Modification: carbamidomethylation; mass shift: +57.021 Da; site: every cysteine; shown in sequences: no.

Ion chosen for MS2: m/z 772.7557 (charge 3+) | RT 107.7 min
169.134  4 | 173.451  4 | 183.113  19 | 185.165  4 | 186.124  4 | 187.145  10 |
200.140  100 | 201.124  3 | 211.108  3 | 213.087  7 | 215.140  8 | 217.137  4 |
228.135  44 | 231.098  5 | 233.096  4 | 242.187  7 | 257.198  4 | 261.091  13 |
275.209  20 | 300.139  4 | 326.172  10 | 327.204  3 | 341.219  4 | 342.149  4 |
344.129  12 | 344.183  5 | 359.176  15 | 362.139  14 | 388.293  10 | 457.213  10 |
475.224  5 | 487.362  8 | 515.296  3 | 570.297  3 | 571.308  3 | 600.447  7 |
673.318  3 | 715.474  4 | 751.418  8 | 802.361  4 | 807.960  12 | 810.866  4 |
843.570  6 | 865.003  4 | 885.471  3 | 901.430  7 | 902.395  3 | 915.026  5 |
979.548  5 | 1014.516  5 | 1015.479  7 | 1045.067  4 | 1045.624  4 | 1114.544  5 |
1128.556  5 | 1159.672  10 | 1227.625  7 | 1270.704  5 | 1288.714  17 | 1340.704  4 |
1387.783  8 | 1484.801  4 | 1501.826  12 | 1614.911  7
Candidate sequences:
- NLMETILNVENSDKDIVIKK: 0.99
Elemental formula: C100H174N26O34S | Explained intensity: 77% | Cleavages seen: 15 of 19 | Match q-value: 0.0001 | From protein: Glucose-6-phosphate isomerase (pgi, Q8RHH5) | Location: 321-340 | Organism: Fusobacterium nucleatum | Order not fixed by the main ion series: N1-L2, T5-I6, S12-D13
Ion assignments: 187.145 = TI-CO internal; 200.140 = a2; 211.108 = b2-NH3; 213.087 = ET-H2O internal; 215.140 = TI internal; 228.135 = b2; 231.098 = ET internal; 233.096 = ME-CO internal; 242.187 = IK internal; 257.198 = y2-H2O; 261.091 = ME internal; 275.209 = y2; 326.172 = ETI-H2O internal; 327.204 = LNV internal; 341.219 = ILN internal; 342.149 = b3-NH3; 344.129 = MET-H2O internal; 344.183 = ETI internal; 359.176 = b3; 362.139 = MET internal; 388.293 = y3; 475.224 = LMET internal; 487.362 = y4; 600.447 = y5; 715.474 = y6; 751.418 = y13++; 807.960 = y14++; 843.570 = y7; 915.026 = y16++; 979.548 = y17++; 1045.067 = y18++; 1045.624 = y9; 1159.672 = y10; 1270.704 = y11-H2O; 1288.714 = y11; 1387.783 = y12; 1484.801 = y13-NH3; 1501.826 = y13; 1614.911 = y14

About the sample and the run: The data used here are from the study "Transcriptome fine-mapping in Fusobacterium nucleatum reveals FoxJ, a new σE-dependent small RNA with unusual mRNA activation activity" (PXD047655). Taxon: Fusobacterium nucleatum subsp. nucleatum ATCC 23726. Sample conditions: strain: ATCC 23726; material: cells; genome: NZ_CP028109.1. Proteins were digested with trypsin. Instrument used: Orbitrap Fusion. Fragmentation used: HCD.